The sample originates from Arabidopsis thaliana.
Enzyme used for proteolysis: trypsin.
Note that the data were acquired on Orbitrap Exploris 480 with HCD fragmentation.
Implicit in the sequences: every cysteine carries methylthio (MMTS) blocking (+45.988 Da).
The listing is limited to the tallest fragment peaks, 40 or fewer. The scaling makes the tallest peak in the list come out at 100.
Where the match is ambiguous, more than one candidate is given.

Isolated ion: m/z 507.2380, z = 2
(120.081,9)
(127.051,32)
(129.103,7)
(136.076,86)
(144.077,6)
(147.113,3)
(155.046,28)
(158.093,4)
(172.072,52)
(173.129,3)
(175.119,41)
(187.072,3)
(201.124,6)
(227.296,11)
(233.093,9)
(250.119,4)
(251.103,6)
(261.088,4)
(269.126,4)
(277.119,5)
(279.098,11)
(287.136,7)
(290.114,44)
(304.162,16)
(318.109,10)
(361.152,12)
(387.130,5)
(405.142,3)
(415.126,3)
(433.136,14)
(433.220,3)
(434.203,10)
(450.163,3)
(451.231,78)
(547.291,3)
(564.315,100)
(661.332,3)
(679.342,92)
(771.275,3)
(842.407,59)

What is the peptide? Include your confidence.
1) GNYDIFER | 99%

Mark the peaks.
y_1 175.119
y_2 304.162
y_3 451.231
y_4 564.315
y_5 679.342
y_6 842.407
b_2 172.072
b_4 450.163
y_1-17 158.093
y_2-17 287.136
y_3-18 433.220
y_3-17 434.203
y_4-17 547.291
y_5-18 661.332
b_2-17 155.046
b_3-17 318.109
b_4-17 433.136
a_2 144.077
internal YD-28 251.103
internal FE 277.119
internal YD 279.098
F immonium 120.081
Y immonium 136.076

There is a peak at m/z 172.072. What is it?
m/z 172.072 is labelled b_2, which refers to the first 2 residues (GN), charge 1+.

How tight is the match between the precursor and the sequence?
That is an error of 0.0 ppm, since the calculated m/z is 507.2380.

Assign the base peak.
The signal at m/z 564.315 corresponds to y_4, namely the last 4 residues (IFER), charge 1+.